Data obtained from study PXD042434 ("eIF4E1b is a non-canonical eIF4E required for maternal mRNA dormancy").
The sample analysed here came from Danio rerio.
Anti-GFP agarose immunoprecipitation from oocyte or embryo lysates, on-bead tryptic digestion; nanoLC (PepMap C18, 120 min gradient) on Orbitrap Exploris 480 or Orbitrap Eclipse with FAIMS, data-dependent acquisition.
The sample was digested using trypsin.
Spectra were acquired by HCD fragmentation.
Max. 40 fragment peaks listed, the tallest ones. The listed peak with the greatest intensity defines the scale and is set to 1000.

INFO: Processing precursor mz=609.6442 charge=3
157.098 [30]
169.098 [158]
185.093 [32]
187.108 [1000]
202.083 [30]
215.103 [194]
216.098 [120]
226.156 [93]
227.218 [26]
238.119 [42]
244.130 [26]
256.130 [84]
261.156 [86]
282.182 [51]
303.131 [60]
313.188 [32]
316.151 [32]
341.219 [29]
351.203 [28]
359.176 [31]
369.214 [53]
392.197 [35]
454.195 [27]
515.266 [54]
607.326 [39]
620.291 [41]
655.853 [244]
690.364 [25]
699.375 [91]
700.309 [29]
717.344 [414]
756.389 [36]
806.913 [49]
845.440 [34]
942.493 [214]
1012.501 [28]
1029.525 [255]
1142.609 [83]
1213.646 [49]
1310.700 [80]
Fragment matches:
y2 +NK	261.16
y3 +M	392.20
y5 +PM	620.29
y6 +P	717.34
y6²⁺	359.18
y7 +K	845.44
y8 +P	942.49
y9 +S	1029.53
y9²⁺	515.27
y10 +I	1142.61
y11 +A	1213.65
y11²⁺	607.33
y12 +P	1310.70
y12²⁺	655.85
y13²⁺ +S	699.38
y14²⁺ +N	756.39
y15²⁺ +T	806.91
b2 +DV	215.10
b3 +T	316.15
y2-NH3	244.13
y9-NH3	1012.50
y13-H2O²⁺	690.36
a2	187.11
internal-SP-CO	157.10
internal-PA	169.10
internal-SP	185.09
internal-NS	202.08
internal-TN	216.10
internal-PK	226.16
internal-SPA-H2O	238.12
internal-SPA	256.13
internal-PAI	282.18
internal-TNS	303.13
internal-SPK	313.19
internal-SPAI	369.21
Peptide call: DVTNSPAISPKPPMMNK (confidence 0.99)
Molecular formula: C78H131N21O25S2
Share of listed intensity explained: 97%
Precursor neutral mass: 1825.911 Da